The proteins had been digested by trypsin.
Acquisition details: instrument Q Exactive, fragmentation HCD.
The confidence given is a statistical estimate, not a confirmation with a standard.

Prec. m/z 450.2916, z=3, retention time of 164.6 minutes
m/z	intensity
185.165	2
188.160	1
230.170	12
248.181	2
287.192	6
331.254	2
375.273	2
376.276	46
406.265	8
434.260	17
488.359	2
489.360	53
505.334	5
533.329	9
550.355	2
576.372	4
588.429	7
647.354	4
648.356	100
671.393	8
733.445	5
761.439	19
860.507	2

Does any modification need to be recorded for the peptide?
Yes. To report: a TMT 6/10/11-plex tag on the N-terminus and a TMT 6/10/11-plex tag on K8.

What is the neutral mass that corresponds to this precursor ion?
1347.853 Da. Working: subtract the proton mass 1.00728 from the m/z, then multiply by 3.

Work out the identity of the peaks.
376.276 = y1; 489.360 = y2; 588.429 = y3; 287.192 = b1; 434.260 = b2; 533.329 = b3; 648.356 = b4; 761.439 = b5; 860.507 = b6; 406.265 = a2; 505.334 = a3; 733.445 = a5; 230.170 = tag ion

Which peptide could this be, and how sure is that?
{"(tmt)-GFVDLVIK(tmt)": 0.99}

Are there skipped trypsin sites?
There are none.

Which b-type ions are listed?
b1, b2, b3, b4, b5 and b6.

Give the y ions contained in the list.
y1, y2 and y3.

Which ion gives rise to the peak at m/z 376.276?
The signal at m/z 376.276 corresponds to y1, namely the last residue (K), charge 1+.